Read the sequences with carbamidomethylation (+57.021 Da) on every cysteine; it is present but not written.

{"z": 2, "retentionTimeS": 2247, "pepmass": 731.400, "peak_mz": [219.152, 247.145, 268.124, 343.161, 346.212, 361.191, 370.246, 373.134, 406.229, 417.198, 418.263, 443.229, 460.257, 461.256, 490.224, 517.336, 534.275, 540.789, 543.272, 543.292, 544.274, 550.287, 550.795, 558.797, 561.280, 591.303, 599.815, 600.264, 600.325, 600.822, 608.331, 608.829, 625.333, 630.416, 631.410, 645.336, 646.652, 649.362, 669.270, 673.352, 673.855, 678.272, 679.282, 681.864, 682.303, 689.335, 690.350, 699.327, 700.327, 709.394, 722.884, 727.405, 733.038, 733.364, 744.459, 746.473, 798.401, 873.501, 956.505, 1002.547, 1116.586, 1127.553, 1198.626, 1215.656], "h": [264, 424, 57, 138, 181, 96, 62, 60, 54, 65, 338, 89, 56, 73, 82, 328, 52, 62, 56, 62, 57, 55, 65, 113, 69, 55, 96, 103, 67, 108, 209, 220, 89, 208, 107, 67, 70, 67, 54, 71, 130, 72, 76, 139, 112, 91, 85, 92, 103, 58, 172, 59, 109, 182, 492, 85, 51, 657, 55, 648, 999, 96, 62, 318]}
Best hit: VFVNEENLVSAIK, probability 99%
Elemental formula: C66H108N16O21
Monoisotopic mass: 1460.7875 Da
Matched intensity: 66%
Cleavages seen: 9 of 12
Precursor neutral mass: 1460.785 Da
Order not shown by the fragments: S10-K13
Fragment assignments:
1116.586	y10
873.501	y8
1002.547	y9
744.459	y7
247.145	b2
418.263	y4
517.336	y5
1215.656	y11
608.829	y11^2 M+1
608.331	y11^2
630.416	y6
346.212	b3
722.884	p-NH3^2
681.864	y12^2
343.161	int(VNE)
558.797	y10^2
700.327	b6-H2O
599.815	y11-NH3^2
443.229	b4-NH3
490.224	int(FVNE)
673.352	y12-NH3^2
1198.626	y11-NH3
373.134	int(NEE)
460.257	b4
550.287	y10-NH3^2

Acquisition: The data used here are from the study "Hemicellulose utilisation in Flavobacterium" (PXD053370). Species of origin: Flavobacterium sp. F52. Sample conditions: strain: DSM2064 (UW101); material: whole cells; medium: minimal A medium with xyloglucan. The digesting enzyme was trypsin. Acquisition was done on Orbitrap Fusion.